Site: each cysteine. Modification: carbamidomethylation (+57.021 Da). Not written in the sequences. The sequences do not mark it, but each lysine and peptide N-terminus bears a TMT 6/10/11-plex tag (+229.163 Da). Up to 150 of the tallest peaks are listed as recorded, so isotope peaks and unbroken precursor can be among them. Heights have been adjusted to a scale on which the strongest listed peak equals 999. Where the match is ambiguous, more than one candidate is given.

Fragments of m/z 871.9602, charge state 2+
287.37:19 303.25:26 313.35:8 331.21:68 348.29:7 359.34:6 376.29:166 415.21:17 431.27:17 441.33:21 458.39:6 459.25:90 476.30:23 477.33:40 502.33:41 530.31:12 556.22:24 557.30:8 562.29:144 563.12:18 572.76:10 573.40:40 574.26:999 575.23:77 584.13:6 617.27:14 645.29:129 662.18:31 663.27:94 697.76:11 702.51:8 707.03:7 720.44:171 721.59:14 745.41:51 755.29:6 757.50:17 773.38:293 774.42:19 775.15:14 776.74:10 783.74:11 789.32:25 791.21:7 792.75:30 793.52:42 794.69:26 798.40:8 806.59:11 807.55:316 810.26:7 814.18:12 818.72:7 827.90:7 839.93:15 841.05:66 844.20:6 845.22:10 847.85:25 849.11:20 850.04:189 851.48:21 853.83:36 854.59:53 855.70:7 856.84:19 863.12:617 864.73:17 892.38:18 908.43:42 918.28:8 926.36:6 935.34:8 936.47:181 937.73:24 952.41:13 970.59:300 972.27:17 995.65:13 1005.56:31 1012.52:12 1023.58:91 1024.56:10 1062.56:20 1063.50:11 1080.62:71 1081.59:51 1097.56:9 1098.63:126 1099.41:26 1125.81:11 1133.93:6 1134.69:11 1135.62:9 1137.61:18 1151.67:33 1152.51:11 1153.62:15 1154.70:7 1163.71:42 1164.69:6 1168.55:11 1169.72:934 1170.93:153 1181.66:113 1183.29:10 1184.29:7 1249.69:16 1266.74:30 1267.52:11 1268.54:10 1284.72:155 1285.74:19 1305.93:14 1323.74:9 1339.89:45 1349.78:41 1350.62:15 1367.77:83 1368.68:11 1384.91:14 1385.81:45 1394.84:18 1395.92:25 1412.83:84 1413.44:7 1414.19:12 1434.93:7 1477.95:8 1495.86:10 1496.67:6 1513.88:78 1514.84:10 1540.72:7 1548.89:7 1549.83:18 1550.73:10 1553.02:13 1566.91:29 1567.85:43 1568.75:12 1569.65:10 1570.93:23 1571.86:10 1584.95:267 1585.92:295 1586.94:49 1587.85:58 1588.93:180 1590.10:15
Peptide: TQDAQYSGTWK
Assignment confidence: near certain
Also possible: n/a
Modifications: only the fixed ones
Molecular formula: C72[13C]8H121N17[15N]2O24
Precursor mass error: +1.0 ppm
Explained intensity: 65%
Protein match: Calnexin (PAPYR_413, A0ABQ8UVM9)
Protein positions: 484-494
Species: Paratrimastix pyriformis
Residues the ladder does not order: none
Peak labels: y1 376.29 | y2 562.29 | y3 663.27 | y4 720.44 | y5 807.55 | y6 970.59 | y7 1098.63 | y8 1169.72 | y9 1284.72 | y10 1412.83 | b1 331.21 | b2 459.25 | b3 574.26 | b4 645.29 | b5 773.38 | b6 936.47 | b7 1023.58 | b9 1181.66 | b10 1367.77 | y8-H2O 1151.67 | y9-H2O 1266.74 | b2-H2O 441.33 | b3-H2O 556.22 | b7-H2O 1005.56 | b9-H2O 1163.71 | b10-H2O 1349.78 | a1 303.25 | a5 745.41 | a6 908.43 | precursor-H2O^2+ 863.12 | y2 M+1 563.12 | b3 M+1 575.23 | y4 M+1 721.59 | b5 M+1 774.42 | b7 M+1 1024.56 | y8-H2O M+1 1152.51 | b9-H2O M+1 1164.69 | y9 M+1 1285.74 | b10 M+1 1368.68

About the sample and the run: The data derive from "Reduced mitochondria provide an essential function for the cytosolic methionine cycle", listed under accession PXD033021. The sample was sourced from Paratrimastix pyriformis. Sample conditions: material: cells; tmt channels: differential centrifugation subcellular fractions (LOPIT). The digest was prepared with trypsin. The peptide ions were fragmented by CID; the mass spectrometer was Orbitrap Fusion. Fragment tolerance: 0.5 m/z.